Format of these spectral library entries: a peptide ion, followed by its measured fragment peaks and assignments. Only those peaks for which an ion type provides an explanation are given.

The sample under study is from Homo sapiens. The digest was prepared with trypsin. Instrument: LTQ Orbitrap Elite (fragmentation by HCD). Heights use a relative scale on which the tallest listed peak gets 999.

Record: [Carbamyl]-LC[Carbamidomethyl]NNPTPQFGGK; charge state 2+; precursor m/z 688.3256
[
1059.524:99 = y10
1042.495:42 = y10-NH3
945.477:108 = y9
928.457:40 = y9-NH3
831.434:763 = y8
814.414:50 = y8-NH3
813.426:90 = y8-H2O
734.385:140 = y7
633.335:999 = y6
571.286:45 = int PTPQF
545.210:83 = b4
528.184:71 = b4-NH3
519.254:38 = y5-NH3
416.221:36 = y8++
408.224:260 = y4
389.123:160 = int C[Carbamidomethyl]NN
373.188:91 = int PQF
317.129:118 = b2
275.081:191 = int C[Carbamidomethyl]N
261.155:188 = y3
229.092:38 = int NN
226.118:140 = int PQ
204.134:56 = y2
186.123:68 = y2-H2O
157.097:105 = b1
147.112:60 = y1
133.043:448 = imm. C(cam)
129.102:234 = a1
120.080:43 = imm. F
]
Posterior probability: 0.90

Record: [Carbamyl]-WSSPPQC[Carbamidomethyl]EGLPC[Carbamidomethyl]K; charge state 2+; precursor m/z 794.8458
[
1359.607:104 = y12
1272.576:80 = y11
1185.535:733 = y10
1088.491:440 = y9
991.440:60 = y8
886.356:66 = b7
863.364:112 = y7
685.297:134 = int PQC[Carbamidomethyl]EGL
669.262:90 = int PPQC[Carbamidomethyl]EG
612.241:113 = int PPQC[Carbamidomethyl]E
593.271:999 = y10++
574.296:79 = y5
544.745:208 = y9++
517.283:56 = y4
483.200:60 = b4-H2O
404.195:859 = y3
386.144:120 = b3-H2O
317.124:69 = b2
307.142:141 = y2
299.112:207 = b2-H2O
258.090:108 = int PC[Carbamidomethyl]
230.092:303 = b1
202.098:100 = a1
159.091:318 = imm. W
147.112:92 = y1
129.102:113 = y1-H2O
]
Posterior probability: 0.90

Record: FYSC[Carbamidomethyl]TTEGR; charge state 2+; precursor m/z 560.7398
[
973.403:177 = y8
955.394:20 = y8-H2O
810.340:999 = y7
792.324:61 = y7-H2O
723.308:191 = y6
563.277:198 = y5
545.266:14 = y5-H2O
478.199:16 = y8-H2O++
462.229:105 = y4
445.203:11 = y4-NH3
398.169:22 = b3
362.157:17 = y6++
361.183:21 = y3
311.139:80 = b2
283.144:524 = a2
251.101:24 = int YS
248.069:39 = int SC[Carbamidomethyl]
232.140:93 = y2
223.109:20 = int YS-CO
175.118:45 = y1
158.091:12 = y1-NH3
136.076:587 = imm. Y
133.043:38 = imm. C(cam)
120.081:613 = imm. F
]
Posterior probability: 0.99

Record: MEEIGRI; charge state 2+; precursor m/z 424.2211
[
716.394:834 = y6
698.383:109 = y6-H2O
587.350:999 = y5
569.340:104 = y5-H2O
458.308:405 = y4
456.255:80 = int EIGR
390.133:72 = b3
345.224:403 = y3
328.197:37 = y3-NH3
327.214:16 = y3-H2O
288.203:22 = y2
271.176:40 = y2-NH3
261.090:298 = b2
259.092:54 = int EE
243.133:18 = int EI
241.081:30 = int EE-H2O
233.095:559 = a2
229.658:20 = y4++
225.123:14 = int EI-H2O
215.138:27 = int EI-CO
132.101:14 = y1
]
Posterior probability: 0.99

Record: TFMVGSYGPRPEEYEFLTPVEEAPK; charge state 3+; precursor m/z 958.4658
[
1743.789:48 = b15
1313.133:123 = y23++
1304.637:41 = y23-NH3++
1247.612:185 = y22++
1239.097:45 = y22-NH3++
1198.074:315 = y21++
1189.570:88 = y21-NH3++
1189.059:41 = y21-H2O++
1169.546:65 = y20++
1130.597:80 = y10
1096.512:44 = b10
1044.514:91 = y18++
983.543:99 = y9
937.404:41 = b16-NH3++
870.456:229 = y8
769.413:434 = y7
672.347:51 = y6
573.285:83 = y5
526.249:129 = int PVEEA
455.213:112 = int PVEE
444.242:91 = y4
427.216:43 = y4-NH3
380.163:275 = b3
326.170:55 = int PVE
315.202:113 = y3
249.123:862 = b2
244.165:451 = y2
226.154:100 = y2-H2O
221.128:999 = a2
197.128:100 = int PV
169.134:87 = int PV-CO
147.113:60 = y1
136.076:178 = imm. Y
129.102:188 = y1-H2O
120.081:246 = imm. F
]
Posterior probability: 0.99

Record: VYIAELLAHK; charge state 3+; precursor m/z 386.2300
[
781.456:456 = y7
763.440:42 = y7-H2O
692.403:50 = y6-H2O
581.378:155 = y5
468.292:171 = y4
447.258:45 = b4
427.255:59 = int IAEL
391.236:41 = y7++
376.223:50 = b3
355.209:218 = y3
346.707:59 = y6-H2O++
314.171:98 = int IAE
284.171:295 = y2
277.153:94 = int YI
266.161:105 = y2-H2O
263.139:165 = b2
249.160:398 = int YI-CO
235.144:288 = a2
234.648:36 = y4++
209.103:138 = int AH
201.086:107 = int AE
185.128:123 = int IA
181.109:34 = int AH-CO
157.133:141 = int IA-CO
136.076:999 = imm. Y
]
Posterior probability: 0.99